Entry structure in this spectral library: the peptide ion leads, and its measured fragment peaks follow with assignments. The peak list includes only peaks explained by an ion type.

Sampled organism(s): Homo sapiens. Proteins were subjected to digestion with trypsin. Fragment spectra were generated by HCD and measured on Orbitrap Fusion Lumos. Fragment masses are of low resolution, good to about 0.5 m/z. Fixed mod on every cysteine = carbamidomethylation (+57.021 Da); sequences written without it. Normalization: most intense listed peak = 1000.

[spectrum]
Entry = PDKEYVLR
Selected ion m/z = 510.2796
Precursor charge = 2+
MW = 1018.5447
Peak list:
- m/z 136.0 (75) = immonium Y
- m/z 157.1 (34) = y1-H2O
- m/z 158.1 (35) = y1-NH3
- m/z 175.2 (267) = y1
- m/z 185.1 (261) = a2
- m/z 195.1 (41) = b2-H2O
- m/z 213.1 (318) = b2
- m/z 271.2 (67) = y2-NH3
- m/z 288.2 (156) = y2
- m/z 323.1 (64) = b3-H2O
- m/z 341.1 (142) = b3
- m/z 387.3 (180) = y3
- m/z 404.4 (442) = y6++
- m/z 452.4 (141) = b4-H2O
- m/z 461.9 (343) = y7++
- m/z 470.2 (194) = b4
- m/z 471.2 (45) = b4 iso1
- m/z 501.5 (287) = precursor-H2O++
- m/z 550.3 (812) = y4
- m/z 551.3 (199) = y4 iso1
- m/z 633.3 (55) = b5
- m/z 661.4 (75) = y5-H2O
- m/z 679.4 (1000) = y5
- m/z 680.4 (318) = y5 iso1
- m/z 732.3 (58) = b6
- m/z 790.4 (35) = y6-NH3
- m/z 807.4 (751) = y6
- m/z 808.4 (301) = y6 iso1
- m/z 845.4 (33) = b7
- m/z 904.5 (32) = y7-H2O
- m/z 905.5 (54) = y7-NH3
- m/z 922.4 (869) = y7
- m/z 923.4 (363) = y7 iso1
P(correct): 0.99

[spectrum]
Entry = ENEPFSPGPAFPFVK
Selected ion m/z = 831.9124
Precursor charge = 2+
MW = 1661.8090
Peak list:
- m/z 147.1 (136) = y1
- m/z 226.1 (306) = b2-H2O
- m/z 244.2 (255) = b2
- m/z 246.1 (186) = y2
- m/z 355.2 (153) = b3-H2O
- m/z 373.2 (213) = b3
- m/z 375.2 (128) = y3-H2O
- m/z 442.2 (123) = a4
- m/z 452.2 (132) = b4-H2O
- m/z 470.2 (237) = b4
- m/z 480.4 (205) = y9++
- m/z 490.3 (782) = y4
- m/z 491.3 (201) = y4 iso1
- m/z 597.4 (138) = y11++
- m/z 637.3 (207) = y5
- m/z 686.3 (117) = b6-H2O
- m/z 801.4 (165) = b7
- m/z 805.4 (161) = y7
- m/z 862.5 (188) = y8
- m/z 959.5 (1000) = y9
- m/z 1046.5 (357) = y10
- m/z 1193.5 (127) = y11
- m/z 1290.6 (258) = y12
P(correct): 0.99